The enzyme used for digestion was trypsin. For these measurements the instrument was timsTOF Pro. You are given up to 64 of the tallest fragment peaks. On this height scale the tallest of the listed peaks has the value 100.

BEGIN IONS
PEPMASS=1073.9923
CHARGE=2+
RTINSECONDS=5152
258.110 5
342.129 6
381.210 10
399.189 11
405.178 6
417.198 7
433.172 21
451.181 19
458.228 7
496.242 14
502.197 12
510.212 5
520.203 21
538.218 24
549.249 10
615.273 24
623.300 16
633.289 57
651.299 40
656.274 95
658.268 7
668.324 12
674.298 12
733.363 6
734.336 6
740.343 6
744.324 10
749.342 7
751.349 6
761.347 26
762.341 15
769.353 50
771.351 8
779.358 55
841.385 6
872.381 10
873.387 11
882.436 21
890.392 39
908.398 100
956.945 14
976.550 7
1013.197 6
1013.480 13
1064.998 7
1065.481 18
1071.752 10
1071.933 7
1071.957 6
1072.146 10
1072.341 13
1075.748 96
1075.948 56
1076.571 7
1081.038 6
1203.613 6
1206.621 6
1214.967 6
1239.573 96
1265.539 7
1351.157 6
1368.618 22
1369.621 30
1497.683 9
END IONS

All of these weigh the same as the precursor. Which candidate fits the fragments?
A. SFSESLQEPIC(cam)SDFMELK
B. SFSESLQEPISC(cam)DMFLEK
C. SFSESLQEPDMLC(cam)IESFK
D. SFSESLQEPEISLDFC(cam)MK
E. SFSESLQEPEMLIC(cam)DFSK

E = SFSESLQEPEMLIC(cam)DFSK.

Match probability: 99%
Peak labels:
* 258.110 = QE internal
* 381.210 = y3
* 417.198 = SESL internal
* 433.172 = b4-H2O
* 451.181 = b4
* 458.228 = ESLQ internal
* 496.242 = y4
* 520.203 = b5-H2O
* 538.218 = b5
* 623.300 = a6
* 633.289 = b6-H2O
* 651.299 = b6
* 656.274 = y5
* 751.349 = y6-H2O
* 761.347 = b7-H2O
* 762.341 = b7-NH3
* 769.353 = y6
* 779.358 = b7
* 882.436 = y7
* 890.392 = b8-H2O
* 908.398 = b8
* 956.945 = y16++
* 1013.480 = y8
* 1064.998 = parent-H2O++
* 1065.481 = parent-NH3++
* 1239.573 = y10
* 1265.539 = b11
* 1368.618 = y11
* 1369.621 = y11 M+1